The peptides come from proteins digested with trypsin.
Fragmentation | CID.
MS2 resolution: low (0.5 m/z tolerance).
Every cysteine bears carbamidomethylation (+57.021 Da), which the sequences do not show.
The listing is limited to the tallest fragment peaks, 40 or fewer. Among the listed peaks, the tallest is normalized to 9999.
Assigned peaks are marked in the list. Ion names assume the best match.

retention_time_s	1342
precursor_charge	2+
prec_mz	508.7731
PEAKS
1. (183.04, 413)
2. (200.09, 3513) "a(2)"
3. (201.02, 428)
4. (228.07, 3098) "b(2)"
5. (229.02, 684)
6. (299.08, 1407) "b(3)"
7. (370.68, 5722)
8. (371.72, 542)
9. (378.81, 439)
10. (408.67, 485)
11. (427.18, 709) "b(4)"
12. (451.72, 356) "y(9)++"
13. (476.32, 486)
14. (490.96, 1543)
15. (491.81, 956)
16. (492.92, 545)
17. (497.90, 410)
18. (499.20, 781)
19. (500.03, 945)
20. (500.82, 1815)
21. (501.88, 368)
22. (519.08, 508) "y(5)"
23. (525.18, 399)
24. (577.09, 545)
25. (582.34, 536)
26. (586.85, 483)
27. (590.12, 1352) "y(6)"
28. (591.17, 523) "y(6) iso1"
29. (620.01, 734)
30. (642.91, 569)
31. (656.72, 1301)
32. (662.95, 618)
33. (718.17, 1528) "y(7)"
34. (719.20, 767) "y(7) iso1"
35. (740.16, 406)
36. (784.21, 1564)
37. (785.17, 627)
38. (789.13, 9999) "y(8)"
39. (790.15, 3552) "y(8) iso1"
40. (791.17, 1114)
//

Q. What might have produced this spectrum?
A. {"NIAQADASVK": 0.99}

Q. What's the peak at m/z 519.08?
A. Assignment for m/z 519.08: y(5), i.e. the last 5 residues (DASVK), charge 1+.

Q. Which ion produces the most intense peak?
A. m/z 789.13 is assigned as y(8), that is, the last 8 residues (AQADASVK), charge 1+.